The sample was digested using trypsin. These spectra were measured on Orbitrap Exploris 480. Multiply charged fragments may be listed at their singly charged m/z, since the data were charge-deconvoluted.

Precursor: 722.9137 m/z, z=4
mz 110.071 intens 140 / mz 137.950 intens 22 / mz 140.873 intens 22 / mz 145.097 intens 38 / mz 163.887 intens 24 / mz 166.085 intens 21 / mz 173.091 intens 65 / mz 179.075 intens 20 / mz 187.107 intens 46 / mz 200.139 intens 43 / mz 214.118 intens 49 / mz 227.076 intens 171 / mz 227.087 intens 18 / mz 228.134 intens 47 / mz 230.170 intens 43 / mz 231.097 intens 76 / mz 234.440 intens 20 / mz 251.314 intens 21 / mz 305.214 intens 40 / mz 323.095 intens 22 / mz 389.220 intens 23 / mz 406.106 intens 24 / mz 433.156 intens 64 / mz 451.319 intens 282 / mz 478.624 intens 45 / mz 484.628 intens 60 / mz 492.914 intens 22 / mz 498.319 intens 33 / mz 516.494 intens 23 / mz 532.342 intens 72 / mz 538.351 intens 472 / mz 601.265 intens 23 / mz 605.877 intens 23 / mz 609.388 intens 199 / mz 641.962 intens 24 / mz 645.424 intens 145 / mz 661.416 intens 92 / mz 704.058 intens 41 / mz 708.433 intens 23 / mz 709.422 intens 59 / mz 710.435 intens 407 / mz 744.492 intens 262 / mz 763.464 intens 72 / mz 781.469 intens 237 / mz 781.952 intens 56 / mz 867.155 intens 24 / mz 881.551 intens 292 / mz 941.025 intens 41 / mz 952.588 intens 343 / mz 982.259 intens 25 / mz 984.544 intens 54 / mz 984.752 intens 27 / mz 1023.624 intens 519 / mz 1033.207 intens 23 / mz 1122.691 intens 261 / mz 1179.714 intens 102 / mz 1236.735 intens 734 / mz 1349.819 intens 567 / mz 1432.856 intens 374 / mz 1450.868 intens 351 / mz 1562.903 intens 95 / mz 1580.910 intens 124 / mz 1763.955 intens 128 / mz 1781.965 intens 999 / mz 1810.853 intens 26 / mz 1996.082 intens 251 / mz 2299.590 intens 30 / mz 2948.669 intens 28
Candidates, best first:
1. [+304.2071]-VQIVHAAVGGITESDVNLATASK[+304.2071] [99%]
Modified residues: a TMTpro tag on the N-terminus and a TMTpro tag on K23
Formula: C114[13C]14H216N30[15N]4O40
Theoretical neutral mass: 2887.6264 Da
Precursor error: -0.2 ppm
Matched intensity: 82%
Measured neutral mass: 2887.626 Da
Residues the ladder does not order: V1-Q2, E13-D15, N17-L18
Fragment assignments: 451.32 = y1, 538.35 = y2, 609.39 = y3, 710.44 = y4, 781.47 = y5, 532.34 = b2, 645.42 = b3, 744.49 = b4, 881.55 = b5, 952.59 = b6, 1023.62 = b7, 1122.69 = b8, 1179.71 = b9, 1236.74 = b10, 1349.82 = b11, 1450.87 = b12, 1781.97 = b15, 941.03 = b16²⁺, 763.46 = y5-H2O, 1432.86 = b12-H2O, 781.95 = b13-NH3²⁺, 1763.96 = b15-H2O, 145.10 = int(AT-CO), 173.09 = int(AT), 200.14 = int(NL-CO), 214.12 = int(VN), 228.13 = int(NL), 231.10 = int(TE), 433.16 = int(TESD), 110.07 = imm H, 305.21 = whole tag